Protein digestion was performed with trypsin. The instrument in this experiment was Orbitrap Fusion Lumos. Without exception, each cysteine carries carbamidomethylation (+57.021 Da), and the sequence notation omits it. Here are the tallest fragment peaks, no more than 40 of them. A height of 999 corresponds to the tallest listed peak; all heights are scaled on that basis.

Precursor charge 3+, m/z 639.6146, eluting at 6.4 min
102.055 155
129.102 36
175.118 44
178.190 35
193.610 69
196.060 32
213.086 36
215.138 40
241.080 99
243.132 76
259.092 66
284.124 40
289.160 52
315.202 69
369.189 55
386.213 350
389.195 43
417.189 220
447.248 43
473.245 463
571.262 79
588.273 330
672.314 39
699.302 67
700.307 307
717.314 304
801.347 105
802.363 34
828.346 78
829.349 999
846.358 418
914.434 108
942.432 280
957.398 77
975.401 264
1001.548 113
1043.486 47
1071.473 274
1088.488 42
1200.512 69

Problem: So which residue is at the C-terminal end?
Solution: Arginine, R.

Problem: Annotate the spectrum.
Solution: 102.055 E immonium, 175.118 y1, 193.610 y4²⁺, 215.138 internal-EL-CO, 241.080 internal-EE-H2O, 243.132 internal-EL, 259.092 internal-EE, 284.124 internal-EPG, 289.160 y3, 369.189 y4-NH3, 386.213 y4, 389.195 a3, 417.189 b3, 473.245 y5, 571.262 b5, 588.273 y6, 672.314 a6, 699.302 y7-H2O, 700.307 b6, 717.314 y7, 801.347 a7, 828.346 y8-H2O, 829.349 b7, 846.358 y8, 914.434 a8, 942.432 b8, 957.398 y9-H2O, 975.401 y9, 1043.486 a9, 1071.473 b9, 1088.488 y10, 1200.512 b10

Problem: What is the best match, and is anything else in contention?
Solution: RMEPGEELEEEDSPGGR, almost certain